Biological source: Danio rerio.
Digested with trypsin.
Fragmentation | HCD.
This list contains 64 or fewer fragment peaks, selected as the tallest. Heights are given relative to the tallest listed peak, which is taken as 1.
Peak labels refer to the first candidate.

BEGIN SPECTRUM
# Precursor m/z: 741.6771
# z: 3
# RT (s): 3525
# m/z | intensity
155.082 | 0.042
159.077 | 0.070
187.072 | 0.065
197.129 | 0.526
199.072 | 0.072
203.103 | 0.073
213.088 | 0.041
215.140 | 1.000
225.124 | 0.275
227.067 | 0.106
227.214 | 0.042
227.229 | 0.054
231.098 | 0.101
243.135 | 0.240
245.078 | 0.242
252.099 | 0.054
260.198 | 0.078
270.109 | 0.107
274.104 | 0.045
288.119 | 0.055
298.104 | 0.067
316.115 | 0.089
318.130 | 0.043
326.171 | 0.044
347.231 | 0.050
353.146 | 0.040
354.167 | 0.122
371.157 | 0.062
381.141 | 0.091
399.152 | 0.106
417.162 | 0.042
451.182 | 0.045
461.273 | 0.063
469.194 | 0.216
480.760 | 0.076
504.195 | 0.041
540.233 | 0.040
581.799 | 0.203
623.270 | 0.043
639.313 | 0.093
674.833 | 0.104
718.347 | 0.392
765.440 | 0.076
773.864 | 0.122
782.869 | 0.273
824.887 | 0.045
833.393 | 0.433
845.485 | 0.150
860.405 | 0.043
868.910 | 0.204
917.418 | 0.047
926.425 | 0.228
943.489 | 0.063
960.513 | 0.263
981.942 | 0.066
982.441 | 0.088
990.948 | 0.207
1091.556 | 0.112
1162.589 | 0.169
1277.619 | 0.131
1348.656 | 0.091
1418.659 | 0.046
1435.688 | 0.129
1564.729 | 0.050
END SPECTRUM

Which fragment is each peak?
int SA = 159.077 | int DA = 187.072 | int TE-CO = 203.103 | int TE-H2O = 213.088 | a2 = 215.140 | b2-H2O = 225.124 | int ED-H2O = 227.067 | int TE = 231.098 | b2 = 243.135 | int ED = 245.078 | y2 = 260.198 | int DAT-H2O = 270.109 | int SAD = 274.104 | int DAT = 288.119 | int EDA-H2O = 298.104 | int EDA = 316.115 | int TES = 318.130 | y3 = 347.231 | b3-H2O = 354.167 | int EDAT = 417.162 | y4 = 461.273 | b4-H2O = 469.194 | y8++ = 480.760 | b5-H2O = 540.233 | y10++ = 581.799 | y11++ = 639.313 | y12++ = 674.833 | y13++ = 718.347 | y14-H2O++ = 773.864 | y14++ = 782.869 | y15-NH3++ = 824.887 | y15++ = 833.393 | y7 = 845.485 | y16-NH3++ = 860.405 | y16++ = 868.910 | y17-H2O++ = 917.418 | y17++ = 926.425 | y8-NH3 = 943.489 | y8 = 960.513 | y18-H2O++ = 981.942 | y18-NH3++ = 982.441 | y18++ = 990.948 | y9 = 1091.556 | y10 = 1162.589 | y11 = 1277.619 | y12 = 1348.656 | y13-NH3 = 1418.659 | y13 = 1435.688 | y14 = 1564.729

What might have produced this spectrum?
ELEDATESADAMN[+0.9840]REVNSLK (confidence 0.98)

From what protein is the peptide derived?
Myosin-9 isoform X1 (myh9b, A0AC58J082), residues 1902 to 1921.

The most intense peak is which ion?
The identity of the m/z 215.140 peak is a2: the first 2 residues (EL), charge 1+, minus CO.

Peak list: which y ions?
y2, y3, y4, y7, y8, y9, y10, y11, y12, y13, y14, y15, y16, y17 and y18.